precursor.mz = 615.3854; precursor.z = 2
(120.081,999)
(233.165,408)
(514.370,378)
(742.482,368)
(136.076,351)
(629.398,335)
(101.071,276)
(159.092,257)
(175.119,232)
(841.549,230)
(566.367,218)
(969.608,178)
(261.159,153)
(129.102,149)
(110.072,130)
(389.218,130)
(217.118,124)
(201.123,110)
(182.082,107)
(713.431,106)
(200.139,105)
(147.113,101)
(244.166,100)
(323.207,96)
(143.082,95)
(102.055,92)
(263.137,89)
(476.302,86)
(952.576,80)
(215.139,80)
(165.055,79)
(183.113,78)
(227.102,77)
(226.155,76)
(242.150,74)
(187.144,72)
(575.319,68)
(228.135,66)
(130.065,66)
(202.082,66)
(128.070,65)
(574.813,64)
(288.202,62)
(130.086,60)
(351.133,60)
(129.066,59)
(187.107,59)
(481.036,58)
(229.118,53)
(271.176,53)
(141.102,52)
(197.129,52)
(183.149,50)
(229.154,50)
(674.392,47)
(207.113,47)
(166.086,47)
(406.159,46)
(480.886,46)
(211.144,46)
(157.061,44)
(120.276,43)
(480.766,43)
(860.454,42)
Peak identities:
- y1, 175.119
- y2, 288.202
- y4, 514.370
- y5, 629.398
- y6, 742.482
- y7, 841.549
- y8, 969.608
- b2, 261.159
- b3, 389.218
- y2-NH3, 271.176
- y8-NH3, 952.576
- a2, 233.165
- int. QV-CO, 200.139
- int. LN[+0.9840]-CO, 201.123
- int. QV, 228.135
- int. LN[+0.9840], 229.118
- int. LQ, 242.150
- imm. Q, 101.071
- imm. F, 120.081
Peptide candidates:
* FLQVLN[+0.9840]LILR | 99%
Mass error: +1.5 ppm | Share of listed intensity explained: 53% | Bond coverage: 7 of 9 | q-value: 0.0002 | Source protein: Protein piwi (piwi, Q9VKM1) | Residues: 193-202 | Species: Drosophila melanogaster

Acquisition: The sample analysed here came from Drosophila melanogaster. Protease used: trypsin. The instrument was Q Exactive, and the fragmentation method was HCD.